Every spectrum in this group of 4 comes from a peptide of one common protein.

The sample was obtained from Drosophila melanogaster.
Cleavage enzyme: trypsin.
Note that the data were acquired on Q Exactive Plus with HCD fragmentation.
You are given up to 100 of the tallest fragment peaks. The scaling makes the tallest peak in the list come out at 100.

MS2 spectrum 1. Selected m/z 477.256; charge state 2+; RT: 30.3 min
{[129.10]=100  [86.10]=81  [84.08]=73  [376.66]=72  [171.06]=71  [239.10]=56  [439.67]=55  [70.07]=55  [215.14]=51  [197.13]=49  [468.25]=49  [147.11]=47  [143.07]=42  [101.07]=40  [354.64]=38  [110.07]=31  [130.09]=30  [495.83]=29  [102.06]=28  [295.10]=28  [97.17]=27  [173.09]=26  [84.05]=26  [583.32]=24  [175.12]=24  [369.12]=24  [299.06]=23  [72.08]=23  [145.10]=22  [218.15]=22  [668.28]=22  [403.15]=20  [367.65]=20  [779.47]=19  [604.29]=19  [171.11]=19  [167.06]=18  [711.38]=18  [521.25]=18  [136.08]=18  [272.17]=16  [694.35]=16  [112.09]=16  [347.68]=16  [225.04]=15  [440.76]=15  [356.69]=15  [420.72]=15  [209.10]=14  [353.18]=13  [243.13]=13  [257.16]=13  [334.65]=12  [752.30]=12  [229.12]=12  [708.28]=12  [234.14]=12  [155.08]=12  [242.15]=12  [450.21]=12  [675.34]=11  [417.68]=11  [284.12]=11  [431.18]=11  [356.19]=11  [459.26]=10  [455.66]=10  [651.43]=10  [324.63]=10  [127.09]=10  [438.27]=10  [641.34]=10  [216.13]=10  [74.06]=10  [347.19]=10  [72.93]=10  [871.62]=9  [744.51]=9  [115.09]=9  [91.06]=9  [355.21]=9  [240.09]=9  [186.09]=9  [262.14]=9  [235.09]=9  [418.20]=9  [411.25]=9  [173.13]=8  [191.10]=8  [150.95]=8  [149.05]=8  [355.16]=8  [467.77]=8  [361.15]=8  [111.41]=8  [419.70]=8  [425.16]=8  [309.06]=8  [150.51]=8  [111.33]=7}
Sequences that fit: {"EIQDLHAK": "very likely"}
Fragment ions: 147.11 -> y1 | 218.15 -> y2 | 355.21 -> y3 | 583.32 -> y5 | 711.38 -> y6 | 356.19 -> y6²⁺ | 243.13 -> b2 | 129.10 -> y1-H2O | 130.09 -> y1-NH3 | 694.35 -> y6-NH3 | 347.19 -> y6-H2O²⁺ | 347.68 -> y6-NH3²⁺ | 353.18 -> b3-H2O | 102.06 -> a1 | 215.14 -> a2 | 468.25 -> prec-H2O²⁺ | 84.05 -> Imm-E-H2O | 84.08 -> Imm-K-NH3 | 86.10 -> Imm-L/I | 101.07 -> Imm-Q | 110.07 -> Imm-H

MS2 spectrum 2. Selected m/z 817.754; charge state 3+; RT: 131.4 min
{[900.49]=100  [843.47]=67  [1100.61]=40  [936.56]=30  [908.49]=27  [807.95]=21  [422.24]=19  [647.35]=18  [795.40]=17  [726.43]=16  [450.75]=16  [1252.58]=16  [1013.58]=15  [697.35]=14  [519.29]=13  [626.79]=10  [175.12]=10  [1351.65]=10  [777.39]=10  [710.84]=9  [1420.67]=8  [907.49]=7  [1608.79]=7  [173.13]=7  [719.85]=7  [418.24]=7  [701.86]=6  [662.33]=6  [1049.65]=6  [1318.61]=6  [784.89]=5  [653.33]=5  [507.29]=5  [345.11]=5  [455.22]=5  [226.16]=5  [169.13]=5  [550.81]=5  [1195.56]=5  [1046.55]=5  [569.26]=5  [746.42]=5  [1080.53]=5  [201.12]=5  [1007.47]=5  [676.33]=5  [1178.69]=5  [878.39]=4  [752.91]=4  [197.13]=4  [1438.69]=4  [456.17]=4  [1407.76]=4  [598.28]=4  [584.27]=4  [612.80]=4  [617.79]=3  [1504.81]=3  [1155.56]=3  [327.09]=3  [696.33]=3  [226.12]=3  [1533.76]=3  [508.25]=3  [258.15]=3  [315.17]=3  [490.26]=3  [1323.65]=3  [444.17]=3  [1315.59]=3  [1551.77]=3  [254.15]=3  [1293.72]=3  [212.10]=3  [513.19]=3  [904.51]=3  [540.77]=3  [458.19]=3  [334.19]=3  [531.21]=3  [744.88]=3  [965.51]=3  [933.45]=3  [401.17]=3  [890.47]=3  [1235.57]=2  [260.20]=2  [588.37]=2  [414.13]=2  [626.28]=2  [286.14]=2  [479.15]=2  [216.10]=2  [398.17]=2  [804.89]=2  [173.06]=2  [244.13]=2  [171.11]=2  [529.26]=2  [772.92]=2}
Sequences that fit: {"LEQHSTVIGDDGVSLGPVQTGSVR": "near certain"}
Fragment ions: 175.12 -> y1 | 418.24 -> y4 | 519.29 -> y5 | 647.35 -> y6 | 746.42 -> y7 | 843.47 -> y8 | 422.24 -> y8²⁺ | 900.49 -> y9 | 450.75 -> y9²⁺ | 1013.58 -> y10 | 507.29 -> y10²⁺ | 1100.61 -> y11 | 550.81 -> y11²⁺ | 508.25 -> b4 | 696.33 -> b6 | 795.40 -> b7 | 908.49 -> b8 | 965.51 -> b9 | 1080.53 -> b10 | 540.77 -> b10²⁺ | 1195.56 -> b11 | 598.28 -> b11²⁺ | 1252.58 -> b12 | 626.79 -> b12²⁺ | 1351.65 -> b13 | 676.33 -> b13²⁺ | 1438.69 -> b14 | 719.85 -> b14²⁺ | 1551.77 -> b15 | 1608.79 -> b16 | 804.89 -> b16²⁺ | 777.39 -> b7-H2O | 890.47 -> b8-H2O | 617.79 -> b12-H2O²⁺ | 1420.67 -> b14-H2O | 710.84 -> b14-H2O²⁺ | 1533.76 -> b15-H2O | 1323.65 -> a13 | 169.13 -> int(PV-CO) | 171.11 -> int(IG) | 173.06 -> int(GD) | 173.13 -> int(TV-CO) | 197.13 -> int(PV) | 201.12 -> int(TV) | 226.12 -> int(GVS-H2O) | 244.13 -> int(GVS) | 254.15 -> int(GPV) | 258.15 -> int(SLG) | 286.14 -> int(IGD) | 345.11 -> int(GDDG) | 401.17 -> int(IGDD)

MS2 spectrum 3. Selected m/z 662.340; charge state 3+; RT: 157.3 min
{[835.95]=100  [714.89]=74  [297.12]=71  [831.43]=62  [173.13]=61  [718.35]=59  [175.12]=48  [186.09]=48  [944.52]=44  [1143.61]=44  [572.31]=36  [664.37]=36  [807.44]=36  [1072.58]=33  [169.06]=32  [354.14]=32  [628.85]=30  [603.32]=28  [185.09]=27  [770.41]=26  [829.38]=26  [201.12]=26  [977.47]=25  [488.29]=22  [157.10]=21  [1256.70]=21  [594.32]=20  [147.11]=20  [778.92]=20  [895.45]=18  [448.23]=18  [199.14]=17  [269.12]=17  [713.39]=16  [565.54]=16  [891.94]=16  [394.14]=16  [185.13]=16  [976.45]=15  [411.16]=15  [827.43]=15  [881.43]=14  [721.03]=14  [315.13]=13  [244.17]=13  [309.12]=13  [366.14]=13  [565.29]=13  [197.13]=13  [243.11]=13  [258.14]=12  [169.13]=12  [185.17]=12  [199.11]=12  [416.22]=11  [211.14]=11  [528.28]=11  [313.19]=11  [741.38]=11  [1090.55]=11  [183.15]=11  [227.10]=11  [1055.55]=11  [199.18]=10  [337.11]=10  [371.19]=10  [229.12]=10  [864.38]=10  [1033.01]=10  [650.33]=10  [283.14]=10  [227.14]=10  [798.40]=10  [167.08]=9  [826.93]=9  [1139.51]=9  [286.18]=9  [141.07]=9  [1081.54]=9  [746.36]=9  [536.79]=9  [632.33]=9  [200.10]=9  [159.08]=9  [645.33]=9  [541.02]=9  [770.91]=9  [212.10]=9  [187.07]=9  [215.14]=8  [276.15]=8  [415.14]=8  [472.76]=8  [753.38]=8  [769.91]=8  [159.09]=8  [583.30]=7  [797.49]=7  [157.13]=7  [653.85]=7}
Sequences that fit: {"EGQGGQTALAQLLDDANKR": "near certain"}
Fragment ions: 175.12 -> y1 | 488.29 -> y4 | 603.32 -> y5 | 718.35 -> y6 | 831.43 -> y7 | 416.22 -> y7²⁺ | 944.52 -> y8 | 472.76 -> y8²⁺ | 1072.58 -> y9 | 536.79 -> y9²⁺ | 1143.61 -> y10 | 572.31 -> y10²⁺ | 1256.70 -> y11 | 628.85 -> y11²⁺ | 664.37 -> y12²⁺ | 714.89 -> y13²⁺ | 778.92 -> y14²⁺ | 807.44 -> y15²⁺ | 835.95 -> y16²⁺ | 187.07 -> b2 | 315.13 -> b3 | 1055.55 -> y9-NH3 | 769.91 -> y14-H2O²⁺ | 770.41 -> y14-NH3²⁺ | 826.93 -> y16-H2O²⁺ | 827.43 -> y16-NH3²⁺ | 169.06 -> b2-H2O | 297.12 -> b3-H2O | 354.14 -> b4-H2O | 411.16 -> b5-H2O | 159.08 -> a2 | 157.13 -> int(AL-CO) | 185.13 -> int(AL) | 186.09 -> int(GQ) | 200.10 -> int(AQ) | 201.12 -> int(LD-CO) | 229.12 -> int(LD) | 243.11 -> int(GQG) | 286.18 -> int(TAL) | 313.19 -> int(LAQ)

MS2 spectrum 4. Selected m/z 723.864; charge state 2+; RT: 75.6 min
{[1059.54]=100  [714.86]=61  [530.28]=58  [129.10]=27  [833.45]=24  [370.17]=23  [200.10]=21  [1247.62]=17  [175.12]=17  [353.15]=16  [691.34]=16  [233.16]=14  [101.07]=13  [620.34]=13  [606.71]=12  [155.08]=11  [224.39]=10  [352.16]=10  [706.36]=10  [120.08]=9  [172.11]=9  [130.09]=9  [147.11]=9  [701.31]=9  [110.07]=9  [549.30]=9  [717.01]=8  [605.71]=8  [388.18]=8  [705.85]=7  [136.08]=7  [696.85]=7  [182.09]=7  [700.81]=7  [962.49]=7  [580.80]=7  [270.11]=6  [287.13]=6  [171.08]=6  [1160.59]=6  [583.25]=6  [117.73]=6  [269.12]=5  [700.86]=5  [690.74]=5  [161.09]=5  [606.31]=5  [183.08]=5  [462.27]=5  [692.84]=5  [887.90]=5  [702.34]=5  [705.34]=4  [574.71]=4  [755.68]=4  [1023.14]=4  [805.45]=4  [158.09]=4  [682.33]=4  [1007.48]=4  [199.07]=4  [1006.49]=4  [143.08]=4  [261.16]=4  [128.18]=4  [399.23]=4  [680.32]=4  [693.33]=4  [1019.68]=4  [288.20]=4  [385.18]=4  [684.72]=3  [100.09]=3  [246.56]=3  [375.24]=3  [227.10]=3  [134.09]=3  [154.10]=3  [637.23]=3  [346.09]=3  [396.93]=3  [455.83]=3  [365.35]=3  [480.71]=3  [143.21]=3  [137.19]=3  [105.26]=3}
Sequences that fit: {"QASTPEGGVASSLSR": "near certain"}
Fragment ions: 175.12 -> y1 | 375.24 -> y3 | 462.27 -> y4 | 549.30 -> y5 | 620.34 -> y6 | 833.45 -> y9 | 962.49 -> y10 | 1059.54 -> y11 | 530.28 -> y11²⁺ | 1160.59 -> y12 | 580.80 -> y12²⁺ | 1247.62 -> y13 | 200.10 -> b2 | 287.13 -> b3 | 388.18 -> b4 | 158.09 -> y1-NH3 | 182.09 -> b2-H2O | 183.08 -> b2-NH3 | 269.12 -> b3-H2O | 270.11 -> b3-NH3 | 370.17 -> b4-H2O | 101.07 -> a1 | 172.11 -> a2 | 714.86 -> prec-H2O²⁺ | 227.10 -> int(PE)

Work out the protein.
Protein hook (hook, Q24185).

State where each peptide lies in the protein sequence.
QASTPEGGVASSLSR (159-173), LEQHSTVIGDDGVSLGPVQTGSVR (227-250), EIQDLHAK (381-388), EGQGGQTALAQLLDDANKR (475-493).

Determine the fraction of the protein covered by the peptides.
Coverage: 66 of 679 residues, 10%.